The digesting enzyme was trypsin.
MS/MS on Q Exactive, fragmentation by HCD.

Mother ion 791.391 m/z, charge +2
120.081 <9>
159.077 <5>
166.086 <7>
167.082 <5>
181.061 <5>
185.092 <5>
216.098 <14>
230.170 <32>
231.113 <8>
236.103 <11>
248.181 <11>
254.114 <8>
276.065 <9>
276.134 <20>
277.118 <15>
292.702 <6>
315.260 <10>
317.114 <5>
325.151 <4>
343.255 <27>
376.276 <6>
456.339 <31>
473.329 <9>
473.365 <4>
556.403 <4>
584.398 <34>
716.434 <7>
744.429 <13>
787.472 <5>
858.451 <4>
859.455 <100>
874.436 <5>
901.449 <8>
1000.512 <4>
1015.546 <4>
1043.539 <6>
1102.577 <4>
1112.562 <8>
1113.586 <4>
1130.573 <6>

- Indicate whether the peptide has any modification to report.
  Yes, record a TMT 6/10/11-plex tag on the N-terminus and carbamidomethylation on C4.

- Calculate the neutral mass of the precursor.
  1580.767 Da [(m/z − 1.00728) × 2].

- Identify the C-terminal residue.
  F, that is, phenylalanine.

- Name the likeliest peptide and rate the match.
  [TMT6plex]-LLQC[Carbamidomethyl]DPSSASQF
Probability: 0.99
Next best: n/a

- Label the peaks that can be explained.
  imm F at 120.081 | internal SA at 159.077 | y1 at 166.086 | internal PS-H2O at 167.082 | internal PS at 185.092 | internal SQ at 216.098 | whole tag at 230.170 | internal C[Carbamidomethyl]D at 276.065 | y2-H2O at 276.134 | y2-NH3 at 277.118 | a1 at 315.260 | b1 at 343.255 | b2 at 456.339 | a3 at 556.403 | b3 at 584.398 | a4 at 716.434 | b4 at 744.429 | b5 at 859.455 | a7 at 1015.546 | b7 at 1043.539 | a8 at 1102.577 | b8-H2O at 1112.562 | b8 at 1130.573

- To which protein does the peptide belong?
  Neuron-specific calcium-binding protein hippocalcin (HPCA, P84074), residues 182 to 193 (other genes whose proteins hold it: 1).

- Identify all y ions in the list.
  y1.

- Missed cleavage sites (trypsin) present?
  No, none.